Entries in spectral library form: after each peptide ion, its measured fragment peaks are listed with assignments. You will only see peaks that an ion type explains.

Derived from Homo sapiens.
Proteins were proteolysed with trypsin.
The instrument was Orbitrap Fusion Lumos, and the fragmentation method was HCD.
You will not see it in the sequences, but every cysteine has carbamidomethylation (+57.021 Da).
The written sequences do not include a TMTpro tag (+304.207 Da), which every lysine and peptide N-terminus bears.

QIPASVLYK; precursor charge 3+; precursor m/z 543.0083
136.076 16 immonium Y
141.102 5 int. PA-CO
169.097 3 int. PA
238.118 37 int. PAS-H2O
256.129 8 int. PAS
305.214 6 whole tag
307.695 2 y2 2+
405.278 3 a1
433.273 42 b1
451.320 56 y1
518.362 8 a2
546.357 100 b2
596.373 1 y2-H2O
614.383 65 y2
686.452 2 a4
714.447 14 b4
727.467 20 y3
773.483 2 a5
783.468 35 b5-H2O
801.478 25 b5
826.535 1 y4
872.552 2 a6
882.536 5 b6-H2O
900.547 11 b6
913.567 2 y5
1013.629 2 b7
Confidence in the match: near certain, 99%